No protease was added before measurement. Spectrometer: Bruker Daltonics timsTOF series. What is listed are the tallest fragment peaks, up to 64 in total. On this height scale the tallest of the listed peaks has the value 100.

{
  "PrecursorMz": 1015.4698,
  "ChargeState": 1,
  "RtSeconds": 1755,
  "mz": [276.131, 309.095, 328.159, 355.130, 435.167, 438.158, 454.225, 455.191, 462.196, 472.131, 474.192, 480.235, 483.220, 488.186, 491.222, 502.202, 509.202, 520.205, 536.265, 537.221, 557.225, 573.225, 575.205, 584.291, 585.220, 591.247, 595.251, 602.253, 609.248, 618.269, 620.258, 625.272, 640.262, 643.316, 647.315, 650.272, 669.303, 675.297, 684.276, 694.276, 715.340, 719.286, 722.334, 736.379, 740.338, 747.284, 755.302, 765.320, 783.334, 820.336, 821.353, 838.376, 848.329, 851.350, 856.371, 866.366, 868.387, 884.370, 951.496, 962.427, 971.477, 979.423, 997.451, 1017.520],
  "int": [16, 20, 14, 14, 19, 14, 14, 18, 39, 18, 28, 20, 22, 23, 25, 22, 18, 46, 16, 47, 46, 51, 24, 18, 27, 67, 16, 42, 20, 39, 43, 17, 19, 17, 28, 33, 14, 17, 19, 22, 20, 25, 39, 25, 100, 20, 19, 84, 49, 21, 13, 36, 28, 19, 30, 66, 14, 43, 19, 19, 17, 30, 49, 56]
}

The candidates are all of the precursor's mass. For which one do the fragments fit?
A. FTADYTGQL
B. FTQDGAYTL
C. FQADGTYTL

C, which is FQADGTYTL. Matching b and y ions: 2 for A, 4 for B and 8 for C.

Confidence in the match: 0.99
Annotated peaks:
- y7, 740.338
- b7-H2O, 765.320
- b8-H2O, 866.366
- precursor-H2O, 997.451
- b7, 783.334
- b8, 884.370
- b6, 620.258
- b6-H2O, 602.253
- b4, 462.196
- y7-H2O, 722.334
- a8, 856.371
- y5-H2O, 536.265
- b2, 276.131
- y6, 669.303
- y8, 868.387